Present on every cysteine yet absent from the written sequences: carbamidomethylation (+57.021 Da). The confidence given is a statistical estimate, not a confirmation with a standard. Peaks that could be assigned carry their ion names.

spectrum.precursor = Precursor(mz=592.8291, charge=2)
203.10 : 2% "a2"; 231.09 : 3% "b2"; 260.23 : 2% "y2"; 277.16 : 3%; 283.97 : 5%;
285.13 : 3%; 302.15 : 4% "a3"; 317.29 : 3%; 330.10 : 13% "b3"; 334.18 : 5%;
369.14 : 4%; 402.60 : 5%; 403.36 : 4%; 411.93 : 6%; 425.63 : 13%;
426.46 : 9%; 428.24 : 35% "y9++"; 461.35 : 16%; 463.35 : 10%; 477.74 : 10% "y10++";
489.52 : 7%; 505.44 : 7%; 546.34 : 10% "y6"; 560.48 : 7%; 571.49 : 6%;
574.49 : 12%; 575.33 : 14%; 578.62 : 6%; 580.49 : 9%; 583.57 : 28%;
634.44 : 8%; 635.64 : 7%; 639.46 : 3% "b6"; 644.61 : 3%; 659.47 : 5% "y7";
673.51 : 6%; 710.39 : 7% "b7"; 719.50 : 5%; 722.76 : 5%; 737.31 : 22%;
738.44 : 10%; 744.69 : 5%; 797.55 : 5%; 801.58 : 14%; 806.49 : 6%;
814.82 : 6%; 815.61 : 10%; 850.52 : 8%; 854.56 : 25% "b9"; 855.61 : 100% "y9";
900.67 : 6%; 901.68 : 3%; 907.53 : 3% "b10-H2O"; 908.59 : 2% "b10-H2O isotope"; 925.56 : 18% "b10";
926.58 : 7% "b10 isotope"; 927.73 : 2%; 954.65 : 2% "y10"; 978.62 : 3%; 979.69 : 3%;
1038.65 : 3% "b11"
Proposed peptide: DDVPVIAGSALK
Match probability: 0.99
Runners-up: none
Mods: none
Elemental formula: C52H89N13O18
Monoisotopic mass: 1183.6449 Da
Error: -1.0 ppm
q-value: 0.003
Protein match: Elongation factor Tu (tuf, A6QEK0)
Protein positions: 166-177
Taxon: Staphylococcus aureus
Neutral mass: 1183.644 Da
Specificity: one end was not made by the enzyme
Stretches of unproven order: P4-V5, G8-S9

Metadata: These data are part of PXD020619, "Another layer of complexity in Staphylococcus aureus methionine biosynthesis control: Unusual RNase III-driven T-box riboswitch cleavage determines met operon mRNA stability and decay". The sample is from Staphylococcus aureus subsp. aureus str. Newman. Sample conditions: strain: Newman; material: cells; medium: chemically defined medium without methionine; treatment: methionine addition after methionine deprivation; dose: 10 mM methionine. The digestion used trypsin. Expect fragment mass errors of up to 0.5 m/z.